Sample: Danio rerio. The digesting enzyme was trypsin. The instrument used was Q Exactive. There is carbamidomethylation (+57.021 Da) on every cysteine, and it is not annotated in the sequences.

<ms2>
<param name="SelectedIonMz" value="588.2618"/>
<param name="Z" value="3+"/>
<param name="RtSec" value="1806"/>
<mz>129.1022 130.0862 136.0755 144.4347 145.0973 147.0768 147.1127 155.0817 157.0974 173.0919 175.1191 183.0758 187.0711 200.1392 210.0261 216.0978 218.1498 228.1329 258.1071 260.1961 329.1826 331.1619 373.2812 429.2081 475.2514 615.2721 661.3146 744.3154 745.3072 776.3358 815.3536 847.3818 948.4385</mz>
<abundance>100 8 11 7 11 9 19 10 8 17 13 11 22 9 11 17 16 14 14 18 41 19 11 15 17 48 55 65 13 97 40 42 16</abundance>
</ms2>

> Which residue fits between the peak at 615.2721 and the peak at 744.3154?
The peaks are 129.0433 apart, matching glutamate (E) with residue mass 129.0426.

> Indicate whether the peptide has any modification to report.
No.

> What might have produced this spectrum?
#1 KAGGDGEEATADGEEQAK [99%]

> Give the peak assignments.
y1-H2O at 129.10; y1-NH3 at 130.09; int. AT-CO at 145.10; y1 at 147.11; int. AT-H2O at 155.08; int. AT at 173.09; int. GE at 187.07; b2 at 200.14; y2 at 218.15; int. EQ at 258.11; y3-NH3 at 329.18; y6²⁺ at 331.16; b5 at 429.21; y4 at 475.25; b7 at 615.27; y6 at 661.31; b8 at 744.32; y7 at 776.34; b9 at 815.35; y8 at 847.38